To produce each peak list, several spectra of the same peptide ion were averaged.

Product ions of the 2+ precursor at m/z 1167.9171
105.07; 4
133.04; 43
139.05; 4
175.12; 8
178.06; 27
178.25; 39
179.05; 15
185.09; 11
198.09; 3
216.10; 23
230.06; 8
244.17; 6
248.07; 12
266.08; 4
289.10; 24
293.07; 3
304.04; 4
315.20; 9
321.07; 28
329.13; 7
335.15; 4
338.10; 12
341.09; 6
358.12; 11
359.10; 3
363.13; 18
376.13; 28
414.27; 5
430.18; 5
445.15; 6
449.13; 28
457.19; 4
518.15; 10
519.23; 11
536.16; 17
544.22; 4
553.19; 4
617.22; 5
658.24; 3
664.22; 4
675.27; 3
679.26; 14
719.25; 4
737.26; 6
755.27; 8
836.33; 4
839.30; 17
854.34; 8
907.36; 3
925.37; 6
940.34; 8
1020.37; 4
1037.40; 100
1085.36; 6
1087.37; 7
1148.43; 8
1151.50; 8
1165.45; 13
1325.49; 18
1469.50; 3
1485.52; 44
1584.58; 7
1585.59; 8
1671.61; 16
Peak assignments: 179.05 = y1, 266.08 = y2, 363.13 = y3, 519.23 = y4, 679.26 = y5, 839.30 = y6, 940.34 = y7, 1037.40 = y8, 1165.45 = y9, 1325.49 = y10, 1485.52 = y11, 1584.58 = y12, 1671.61 = y13, 216.10 = b2, 376.13 = b3, 536.16 = b4, 664.22 = b5, 248.07 = y2-H2O, 1020.37 = y8-NH3, 1148.43 = y9-NH3, 198.09 = b2-H2O, 358.12 = b3-H2O, 359.10 = b3-NH3, 518.15 = b4-H2O, 185.09 = internal-PS, 289.10 = internal-QC[+57.0215], 293.07 = internal-C[+57.0215]C[+57.0215]-CO, 321.07 = internal-C[+57.0215]C[+57.0215], 449.13 = internal-QC[+57.0215]C[+57.0215], 675.27 = internal-PTC[+57.0215]C[+57.0215]R, 133.04 = C(cam) immonium, 1585.59 = y12 isotope
Leading candidate: SQC[+57.0215]C[+57.0215]QSVC[+57.0215]C[+57.0215]QPTC[+57.0215]C[+57.0215]RPSC[+57.0215] [0.99]
Molecular formula: C84H139N31O33S7 | Bond coverage: 16 of 17 | Protein: Keratin-associated protein 4-6 (KRTAP4-6, Q9BYQ5)

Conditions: The sample originates from Homo sapiens. Peptides were fragmented with HCD.